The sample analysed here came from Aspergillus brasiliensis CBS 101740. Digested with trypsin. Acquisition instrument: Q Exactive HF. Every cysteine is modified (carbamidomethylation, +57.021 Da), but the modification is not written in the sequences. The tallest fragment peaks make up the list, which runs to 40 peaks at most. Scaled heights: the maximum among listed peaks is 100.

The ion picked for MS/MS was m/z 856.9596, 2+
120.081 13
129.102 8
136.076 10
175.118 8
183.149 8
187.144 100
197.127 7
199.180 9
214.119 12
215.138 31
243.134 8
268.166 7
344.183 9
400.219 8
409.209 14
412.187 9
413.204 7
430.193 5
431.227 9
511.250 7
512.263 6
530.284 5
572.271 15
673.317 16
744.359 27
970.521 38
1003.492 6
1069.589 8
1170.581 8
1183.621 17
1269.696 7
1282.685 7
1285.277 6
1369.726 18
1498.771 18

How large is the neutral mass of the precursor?
Mass (neutral) 1711.905 Da, computed as (m/z − 1.00728) × 2.

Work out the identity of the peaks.
409.209 y3
572.271 y4
673.317 y5
744.359 y6
970.521 y8
1069.589 y9
1183.621 y10
1282.685 y11
1369.726 y12
1498.771 y13
215.138 b2
344.183 b3
530.284 b5
129.102 y1-H2O
197.127 b2-H2O
413.204 b4-H2O
512.263 b5-H2O
187.144 a2
214.119 VN internal
243.134 IE internal
400.219 SVNV internal
412.187 TYF internal
430.193 ESVN internal
120.081 Imm-F
136.076 Imm-Y

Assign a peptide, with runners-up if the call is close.
  TIESVNVIIATYFDK, firm, 99%

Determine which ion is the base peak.
The peak at m/z 187.144 is the ion a2, which here means the first 2 residues (TI), charge 1+, minus CO.